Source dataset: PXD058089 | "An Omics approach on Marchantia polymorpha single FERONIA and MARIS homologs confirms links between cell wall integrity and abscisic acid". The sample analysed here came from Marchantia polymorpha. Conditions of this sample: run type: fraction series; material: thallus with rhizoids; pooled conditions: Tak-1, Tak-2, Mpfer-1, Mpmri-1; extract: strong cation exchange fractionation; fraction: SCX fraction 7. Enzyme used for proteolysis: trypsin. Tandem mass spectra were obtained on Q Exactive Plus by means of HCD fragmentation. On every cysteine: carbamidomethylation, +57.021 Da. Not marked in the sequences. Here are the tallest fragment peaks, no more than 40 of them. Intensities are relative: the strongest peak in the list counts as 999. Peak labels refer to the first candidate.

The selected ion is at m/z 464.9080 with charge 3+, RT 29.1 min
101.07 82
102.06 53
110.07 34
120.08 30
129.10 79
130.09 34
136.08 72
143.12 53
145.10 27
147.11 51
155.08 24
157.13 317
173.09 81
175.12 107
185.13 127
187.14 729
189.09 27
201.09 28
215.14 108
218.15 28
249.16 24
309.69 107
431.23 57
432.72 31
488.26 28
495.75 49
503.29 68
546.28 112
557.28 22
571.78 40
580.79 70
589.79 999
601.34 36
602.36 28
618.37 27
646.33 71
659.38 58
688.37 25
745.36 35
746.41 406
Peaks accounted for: y1 (175.12) | y5 (618.37) | y5(2+) (309.69) | y7(2+) (431.23) | y8(2+) (495.75) | y9(2+) (546.28) | y10(2+) (589.79) | y11(2+) (646.33) | b2 (215.14) | y4-NH3 (488.26) | y5-NH3 (601.34) | y10-H2O(2+) (580.79) | a2 (187.14) | internal-ST (189.09) | immonium Q (101.07) | immonium E (102.06)
First choice: TLSTEQDLSSRR
Chance of being right: 0.99
Theoretical neutral mass: 1391.7005 Da
Precursor mass error: +1.2 ppm
Matched intensity: 61%
Bonds covered: 7 of 11
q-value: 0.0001
Residues the ladder does not order: Q6-D7, L8-R11